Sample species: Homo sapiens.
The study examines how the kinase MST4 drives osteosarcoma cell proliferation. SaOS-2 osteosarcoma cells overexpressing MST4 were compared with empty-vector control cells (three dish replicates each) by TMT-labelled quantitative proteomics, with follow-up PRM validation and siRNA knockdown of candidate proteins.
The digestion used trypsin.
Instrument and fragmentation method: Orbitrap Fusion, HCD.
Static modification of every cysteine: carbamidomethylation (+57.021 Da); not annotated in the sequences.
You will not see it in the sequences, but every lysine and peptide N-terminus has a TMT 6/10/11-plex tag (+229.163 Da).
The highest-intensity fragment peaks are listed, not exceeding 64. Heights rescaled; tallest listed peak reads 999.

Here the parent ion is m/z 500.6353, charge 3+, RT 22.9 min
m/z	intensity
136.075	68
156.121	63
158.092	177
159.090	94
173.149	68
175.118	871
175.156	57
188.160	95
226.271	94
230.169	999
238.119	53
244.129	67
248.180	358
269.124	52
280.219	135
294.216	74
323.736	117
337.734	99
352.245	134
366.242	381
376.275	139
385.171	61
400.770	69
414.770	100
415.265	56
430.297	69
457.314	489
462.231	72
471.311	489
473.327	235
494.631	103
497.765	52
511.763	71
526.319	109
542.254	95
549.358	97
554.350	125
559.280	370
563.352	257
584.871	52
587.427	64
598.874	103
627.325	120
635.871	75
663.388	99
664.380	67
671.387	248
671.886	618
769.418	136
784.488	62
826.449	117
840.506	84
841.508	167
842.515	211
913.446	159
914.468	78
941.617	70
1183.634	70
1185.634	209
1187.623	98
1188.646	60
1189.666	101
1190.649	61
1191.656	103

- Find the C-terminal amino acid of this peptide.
  Arginine, R.

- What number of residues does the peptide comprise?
  10 amino acid residues.

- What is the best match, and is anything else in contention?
  1. KSGPLPSAER (99%)

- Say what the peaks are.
  175.118 [y1], 462.231 [y4], 559.280 [y5], 769.418 [y7], 826.449 [y8], 587.427 [b1], 294.216 [b1++], 337.734 [b2++], 366.242 [b3++], 414.770 [b4++], 941.617 [b5], 471.311 [b5++], 563.352 [b7++], 598.874 [b8++], 663.388 [b9++], 158.092 [y1-NH3], 542.254 [y5-NH3], 554.350 [b7-H2O++], 494.631 [prec-H2O+++], 385.171 [internal PSAE], 230.169 [intact tag]

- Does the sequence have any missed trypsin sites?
  n = 1; after K1.

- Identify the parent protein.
  Exosome complex component 10 (EXOSC10, Q01780), residues 592 to 601.

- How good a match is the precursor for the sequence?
  That is an error of -2.2 ppm, since the calculated m/z is 500.6364.

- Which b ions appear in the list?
  b1, b2, b3, b4, b5, b7, b8 and b9.